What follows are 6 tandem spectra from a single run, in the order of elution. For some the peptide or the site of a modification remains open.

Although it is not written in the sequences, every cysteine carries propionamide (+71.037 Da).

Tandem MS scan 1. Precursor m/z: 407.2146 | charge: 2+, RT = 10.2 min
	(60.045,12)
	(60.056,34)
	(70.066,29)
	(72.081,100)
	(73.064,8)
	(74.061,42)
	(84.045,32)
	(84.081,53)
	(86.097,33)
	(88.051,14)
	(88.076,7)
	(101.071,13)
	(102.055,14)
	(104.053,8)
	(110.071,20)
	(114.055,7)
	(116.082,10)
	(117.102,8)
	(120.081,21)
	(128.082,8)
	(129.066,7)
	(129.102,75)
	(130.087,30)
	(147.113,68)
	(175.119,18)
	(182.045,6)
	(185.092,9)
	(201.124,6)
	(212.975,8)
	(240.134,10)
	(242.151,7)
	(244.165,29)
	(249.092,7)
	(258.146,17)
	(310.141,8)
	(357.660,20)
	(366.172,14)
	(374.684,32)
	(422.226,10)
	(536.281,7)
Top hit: no peptide assigned

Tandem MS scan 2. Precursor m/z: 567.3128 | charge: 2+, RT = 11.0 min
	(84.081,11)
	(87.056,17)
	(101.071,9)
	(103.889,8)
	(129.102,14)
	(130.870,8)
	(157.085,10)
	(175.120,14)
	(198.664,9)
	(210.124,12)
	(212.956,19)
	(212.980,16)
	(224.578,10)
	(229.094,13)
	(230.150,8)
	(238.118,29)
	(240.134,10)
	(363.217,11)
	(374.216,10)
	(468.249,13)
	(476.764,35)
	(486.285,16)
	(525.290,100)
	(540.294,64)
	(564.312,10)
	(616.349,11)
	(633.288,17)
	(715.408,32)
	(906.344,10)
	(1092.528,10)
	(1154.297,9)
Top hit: unidentified

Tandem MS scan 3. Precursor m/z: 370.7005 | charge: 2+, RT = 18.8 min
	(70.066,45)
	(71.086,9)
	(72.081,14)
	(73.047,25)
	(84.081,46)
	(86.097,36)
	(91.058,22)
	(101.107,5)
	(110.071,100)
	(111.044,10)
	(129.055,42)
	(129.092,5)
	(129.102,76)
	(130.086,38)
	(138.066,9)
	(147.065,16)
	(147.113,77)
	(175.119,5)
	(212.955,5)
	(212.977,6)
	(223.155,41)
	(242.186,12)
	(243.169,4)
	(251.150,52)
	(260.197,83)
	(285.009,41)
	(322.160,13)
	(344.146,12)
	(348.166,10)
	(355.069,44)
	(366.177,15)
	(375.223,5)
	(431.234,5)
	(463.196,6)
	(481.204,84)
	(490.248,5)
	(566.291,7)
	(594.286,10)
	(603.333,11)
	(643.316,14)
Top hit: no peptide assigned

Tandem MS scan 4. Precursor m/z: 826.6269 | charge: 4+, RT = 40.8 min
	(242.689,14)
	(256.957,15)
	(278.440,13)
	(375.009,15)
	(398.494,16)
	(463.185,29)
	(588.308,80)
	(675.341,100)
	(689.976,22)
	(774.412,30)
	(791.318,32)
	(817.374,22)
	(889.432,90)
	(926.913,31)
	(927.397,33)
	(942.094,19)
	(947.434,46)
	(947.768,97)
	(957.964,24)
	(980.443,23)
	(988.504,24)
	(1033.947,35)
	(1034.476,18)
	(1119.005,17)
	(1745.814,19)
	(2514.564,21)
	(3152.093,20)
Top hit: not identified

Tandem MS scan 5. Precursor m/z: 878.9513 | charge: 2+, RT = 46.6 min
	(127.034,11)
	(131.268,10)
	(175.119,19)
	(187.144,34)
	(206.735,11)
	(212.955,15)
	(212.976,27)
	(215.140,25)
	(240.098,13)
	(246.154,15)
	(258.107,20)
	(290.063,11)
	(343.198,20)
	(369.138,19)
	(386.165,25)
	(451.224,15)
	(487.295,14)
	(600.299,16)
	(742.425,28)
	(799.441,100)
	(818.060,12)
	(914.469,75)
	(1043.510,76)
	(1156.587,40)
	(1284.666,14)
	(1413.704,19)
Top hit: unidentified

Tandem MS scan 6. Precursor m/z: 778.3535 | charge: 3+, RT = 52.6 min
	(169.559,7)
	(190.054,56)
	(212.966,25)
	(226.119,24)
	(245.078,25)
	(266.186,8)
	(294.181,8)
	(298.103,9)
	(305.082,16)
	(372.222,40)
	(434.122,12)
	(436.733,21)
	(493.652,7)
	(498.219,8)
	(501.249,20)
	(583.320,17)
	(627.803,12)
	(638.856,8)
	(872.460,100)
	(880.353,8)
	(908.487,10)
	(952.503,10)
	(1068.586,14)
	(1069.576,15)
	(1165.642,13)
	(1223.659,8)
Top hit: no confident match

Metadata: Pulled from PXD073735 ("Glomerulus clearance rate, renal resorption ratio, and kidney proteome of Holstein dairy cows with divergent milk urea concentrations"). The sample derives from Bos taurus. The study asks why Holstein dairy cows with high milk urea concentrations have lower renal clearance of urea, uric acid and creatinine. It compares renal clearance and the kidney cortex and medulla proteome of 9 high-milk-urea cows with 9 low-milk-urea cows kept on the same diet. Sample conditions: strain: German Holstein; material: kidney cortex and medulla; medium: total mixed ration, 15% crude protein. For digestion, trypsin was used. Tandem mass spectra were obtained on Q Exactive HF.